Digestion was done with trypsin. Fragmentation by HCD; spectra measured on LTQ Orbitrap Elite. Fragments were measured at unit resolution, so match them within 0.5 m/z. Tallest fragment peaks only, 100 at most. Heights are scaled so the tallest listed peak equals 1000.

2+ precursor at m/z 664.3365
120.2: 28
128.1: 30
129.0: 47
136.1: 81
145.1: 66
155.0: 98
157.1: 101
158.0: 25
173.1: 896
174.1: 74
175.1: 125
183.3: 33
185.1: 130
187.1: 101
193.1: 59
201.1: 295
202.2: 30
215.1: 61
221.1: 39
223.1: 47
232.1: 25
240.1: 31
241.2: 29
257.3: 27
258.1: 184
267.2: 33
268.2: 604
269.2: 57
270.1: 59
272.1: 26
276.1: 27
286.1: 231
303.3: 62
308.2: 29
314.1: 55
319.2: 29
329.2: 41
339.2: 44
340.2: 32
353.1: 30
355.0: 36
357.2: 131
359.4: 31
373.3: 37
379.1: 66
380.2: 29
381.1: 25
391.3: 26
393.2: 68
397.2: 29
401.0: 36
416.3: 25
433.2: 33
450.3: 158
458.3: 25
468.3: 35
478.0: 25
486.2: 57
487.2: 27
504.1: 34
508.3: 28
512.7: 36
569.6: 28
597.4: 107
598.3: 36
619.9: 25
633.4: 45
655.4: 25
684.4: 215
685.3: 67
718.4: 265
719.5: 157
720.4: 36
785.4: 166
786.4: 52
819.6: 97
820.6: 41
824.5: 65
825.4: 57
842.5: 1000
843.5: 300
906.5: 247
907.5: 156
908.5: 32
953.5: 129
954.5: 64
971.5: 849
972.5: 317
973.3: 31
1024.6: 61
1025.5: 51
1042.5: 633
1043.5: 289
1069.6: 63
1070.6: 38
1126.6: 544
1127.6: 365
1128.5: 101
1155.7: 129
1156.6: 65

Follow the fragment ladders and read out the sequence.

With a charge of 2+, the precursor at m/z 664.3365 amounts to 1326.658 Da as a neutral molecule.

y-ion ladder, read starting at the C-terminus, from H2O plus a proton (19.018):
y1 175.1: +156.1 = R
y2 303.3: +128.2 = K/Q
y3 450.3: +147.0 = F
y4 597.4: +147.1 = F
y5 684.4: +87.0 = S
y6 785.4: +101.0 = T
y7 842.5: +57.1 = G
y8 971.5: +129.0 = E
y9 1042.5: +71.0 = A
y10 1155.7: +113.2 = L/I
Between the last y ion and the whole peptide (MH+): 172.0 = a gap consistent with A + T, or D + G

The b ladder begins at 1.007 (a proton) and is read from the N-terminus:
b2 173.1: +172.1 = a gap consistent with A + T, or D + G
b3 286.1: +113.0 = L/I
b4 357.2: +71.1 = A

Together the steps give [172.1 Da]LAEGTSFF(K/Q)R, with each open stretch written as its mass. Leu and Ile weigh the same, so both are written L.

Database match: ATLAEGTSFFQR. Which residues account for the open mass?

AT accounts for the 172.1 gap (calc. 172.085).
Peptide mass: 1326.657 Da (calculated).

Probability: 99%
Labelled peaks:
- 175.1: y1+
- 303.3: y2+
- 450.3: y3+
- 597.4: y4+
- 684.4: y5+
- 785.4: y6+
- 842.5: y7+
- 971.5: y8+
- 1042.5: y9+
- 1155.7: y10+
- 173.1: b2+
- 286.1: b3+
- 357.2: b4+
- 157.1: y1-H2O+
- 824.5: y7-H2O+
- 953.5: y8-H2O+
- 1024.6: y9-H2O+
- 155.0: b2-H2O+
- 268.2: b3-H2O+
- 339.2: b4-H2O+
- 468.3: b5-H2O+
- 145.1: a2+
- 258.1: a3+
- 329.2: a4+
- 458.3: a5+
- 120.2: immonium F
- 598.3: y4+ isotope
- 685.3: y5+ isotope
- 786.4: y6+ isotope
- 843.5: y7+ isotope
- 972.5: y8+ isotope
- 1043.5: y9+ isotope
- 1156.6: y10+ isotope